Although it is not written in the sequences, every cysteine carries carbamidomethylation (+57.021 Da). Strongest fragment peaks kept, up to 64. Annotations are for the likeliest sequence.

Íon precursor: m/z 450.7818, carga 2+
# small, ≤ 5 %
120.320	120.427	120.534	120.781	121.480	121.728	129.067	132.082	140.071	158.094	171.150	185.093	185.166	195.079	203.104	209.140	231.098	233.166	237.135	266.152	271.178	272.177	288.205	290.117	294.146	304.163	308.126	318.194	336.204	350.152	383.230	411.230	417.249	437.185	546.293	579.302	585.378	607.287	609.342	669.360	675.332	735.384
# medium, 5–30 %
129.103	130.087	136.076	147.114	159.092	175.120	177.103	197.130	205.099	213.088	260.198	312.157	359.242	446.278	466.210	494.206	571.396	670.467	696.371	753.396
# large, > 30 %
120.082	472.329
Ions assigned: {"y1-NH3": 158.094, "y1": 175.120, "a2": 203.104, "b2-H2O": 213.088, "b2": 231.098, "y2-NH3": 271.178, "y2": 288.205, "b3-H2O": 312.157, "y3": 359.242, "b4-H2O": 411.230, "y4": 472.329, "y5": 571.396, "y6": 670.467}
Candidate peptides:
#1 ETVVLALR (99%)
Modifications: none | Monoisotopic mass: 899.5440 Da | Mass error: +5.6 ppm | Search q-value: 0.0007 | Precursor neutral mass: 899.549 Da

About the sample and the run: Source organism: Arabidopsis thaliana. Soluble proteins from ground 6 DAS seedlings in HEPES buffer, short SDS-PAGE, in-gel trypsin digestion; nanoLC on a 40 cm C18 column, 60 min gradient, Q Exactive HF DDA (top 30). Conditions of this sample: strain: Col-0; genotype: wild type; material: seedlings (cotyledons); treatment: lincomycin; time: 6 days after sowing; extract: soluble protein fraction. Peptides were generated by digestion with trypsin.